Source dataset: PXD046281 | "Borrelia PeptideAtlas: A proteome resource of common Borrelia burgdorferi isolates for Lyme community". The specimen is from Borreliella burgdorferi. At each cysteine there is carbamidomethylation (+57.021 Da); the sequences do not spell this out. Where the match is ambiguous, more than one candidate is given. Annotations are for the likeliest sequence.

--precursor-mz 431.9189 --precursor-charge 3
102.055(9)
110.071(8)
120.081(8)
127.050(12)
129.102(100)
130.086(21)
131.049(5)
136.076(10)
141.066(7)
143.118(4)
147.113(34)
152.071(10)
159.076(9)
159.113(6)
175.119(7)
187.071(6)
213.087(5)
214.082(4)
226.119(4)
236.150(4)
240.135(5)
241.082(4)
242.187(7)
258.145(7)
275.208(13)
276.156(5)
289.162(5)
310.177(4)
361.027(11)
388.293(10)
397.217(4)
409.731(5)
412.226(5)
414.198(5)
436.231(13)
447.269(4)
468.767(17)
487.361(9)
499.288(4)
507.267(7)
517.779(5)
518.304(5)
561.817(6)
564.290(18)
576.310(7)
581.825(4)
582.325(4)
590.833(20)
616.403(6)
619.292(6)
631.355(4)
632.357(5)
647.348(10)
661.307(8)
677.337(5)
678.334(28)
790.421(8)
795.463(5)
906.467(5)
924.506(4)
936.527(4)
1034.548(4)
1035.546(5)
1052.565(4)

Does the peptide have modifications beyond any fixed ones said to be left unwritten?
Yes. What should be reported: oxidation on W3 and deamidation on N7.

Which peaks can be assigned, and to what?
* 147.113 = y1 +K
* 275.208 = y2 +K
* 388.293 = y3 +L
* 1052.565 = y8
* 590.833 = y9^2+ +K
* 242.187 = b2 +LK
* 906.467 = b7
* 129.102 = y1-H2O
* 130.086 = y1-NH3
* 1035.546 = y8-NH3
* 517.779 = y8-H2O^2+
* 581.825 = y9-H2O^2+
* 582.325 = y9-NH3^2+
* 120.081 = imm(F)

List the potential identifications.
LKW[Oxidation]TFVN[Deamidated]LKK
Chance of being right: 0.90